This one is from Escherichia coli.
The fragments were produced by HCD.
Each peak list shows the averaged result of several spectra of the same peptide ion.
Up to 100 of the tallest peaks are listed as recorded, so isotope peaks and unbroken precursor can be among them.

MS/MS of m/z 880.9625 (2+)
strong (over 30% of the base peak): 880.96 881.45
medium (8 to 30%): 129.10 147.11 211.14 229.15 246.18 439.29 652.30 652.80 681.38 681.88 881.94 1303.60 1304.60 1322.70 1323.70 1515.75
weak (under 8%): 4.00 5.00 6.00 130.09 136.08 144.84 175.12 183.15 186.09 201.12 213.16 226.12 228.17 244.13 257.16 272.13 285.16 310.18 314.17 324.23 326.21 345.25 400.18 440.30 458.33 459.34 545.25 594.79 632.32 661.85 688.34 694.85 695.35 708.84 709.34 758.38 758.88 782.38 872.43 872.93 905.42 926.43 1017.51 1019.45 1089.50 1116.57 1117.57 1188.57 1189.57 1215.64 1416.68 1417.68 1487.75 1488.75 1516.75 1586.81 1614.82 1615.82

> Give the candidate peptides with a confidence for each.
AGGVDPERGSYVDIVVK
Estimated probability: 0.99

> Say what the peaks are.
ion	m/z
y1-H2O	129.10
y1-NH3	130.09
imm Y	136.08
y1	147.11
b3	186.09
int IV	213.16
y2-H2O	228.17
y2-NH3	229.15
y2	246.18
a4	257.16
int GVD	272.13
b4	285.16
y3	345.25
b5	400.18
y4	458.33
y4 isotope	459.34
b11++	545.25
b12++	594.79
b13++	652.30
b13++ isotope	652.80
y12++	681.38
y12++ isotope	681.88
b14++	708.84
b14++ isotope	709.34
b15++	758.38
b15++ isotope	758.88
b8	782.38
precursor++	880.96
b10	926.43
b11	1089.50
b12	1188.57
b12 isotope	1189.57
b13	1303.60
b13 isotope	1304.60
b14	1416.68
b14 isotope	1417.68
a15	1487.75
a15 isotope	1488.75
b15	1515.75
b15 isotope	1516.75
a16	1586.81
b16	1614.82
b16 isotope	1615.82

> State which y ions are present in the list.
y1, y2, y3, y4 and y12.

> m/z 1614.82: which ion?
m/z 1614.82 is due to b16, that is, the first 16 residues (AGGVDPERGSYVDIVV), charge 1+.